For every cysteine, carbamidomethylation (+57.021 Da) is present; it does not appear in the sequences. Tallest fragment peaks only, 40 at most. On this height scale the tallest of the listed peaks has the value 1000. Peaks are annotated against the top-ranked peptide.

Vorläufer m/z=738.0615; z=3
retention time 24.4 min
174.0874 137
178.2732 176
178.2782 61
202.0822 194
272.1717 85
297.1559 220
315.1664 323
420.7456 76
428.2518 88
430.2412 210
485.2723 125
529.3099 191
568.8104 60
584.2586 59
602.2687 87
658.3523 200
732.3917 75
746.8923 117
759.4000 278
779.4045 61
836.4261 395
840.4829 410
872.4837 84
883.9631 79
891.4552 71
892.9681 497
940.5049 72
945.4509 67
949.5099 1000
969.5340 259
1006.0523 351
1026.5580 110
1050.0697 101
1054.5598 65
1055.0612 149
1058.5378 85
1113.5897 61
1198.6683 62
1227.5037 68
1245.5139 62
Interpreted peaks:
* 840.4829 = y7
* 420.7456 = y7(2+)
* 969.5340 = y8 +E
* 1198.6683 = y10 +TK
* 779.4045 = y13(2+) +ETE
* 836.4261 = y14(2+) +N
* 892.9681 = y15(2+) +L
* 949.5099 = y16(2+) +L
* 1006.0523 = y17(2+) +I
* 202.0822 = b2 +NS
* 315.1664 = b3 +I
* 428.2518 = b4 +L
* 883.9631 = y15-18(2+)
* 940.5049 = y16-18(2+)
* 297.1559 = b3-18
* 174.0874 = a2
* 732.3917 = p-17(3+)
Ranking:
  NSILLNETETKEPPLKEEK: 90%
Modified residues: none
Molecular formula: C96H162N24O35
Calculated monoisotopic mass: 2211.1634 Da
Precursor mass error: -0.3 ppm
Intensity explained: 63%
Protein match: DDK kinase regulatory subunit DBF4 (DBF4, P32325)
Protein positions: 417-435
Protein's organism: Saccharomyces cerevisiae
Order taken from the database: N1-S2, E7-E9, T10-K11, P13-K19

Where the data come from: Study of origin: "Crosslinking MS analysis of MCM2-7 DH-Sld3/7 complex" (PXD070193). Sample source (organism): Saccharomyces cerevisiae. Crosslinking mass spectrometry was used to check the 3D organisation of the phosphorylated MCM2-7 double hexamer bound to Sld3-Sld7, especially the flexible Sld3/7 regions, in support of cryo-EM models. A single BS3-crosslinked preparation was digested and fractionated by size exclusion chromatography, and each fraction was analysed by LC-MS/MS, with some fractions injected twice. Recorded for this sample: run type: fraction series; material: purified MCM2-7 double hexamer-Sld3/Sld7 protein complex; treatment: BS3 crosslinking; dose: 5 mM BS3; extract: tryptic peptides, size exclusion enriched crosslinked peptides; fraction: SEC fraction 8. Protease used: trypsin. Instrument | Orbitrap Fusion Lumos.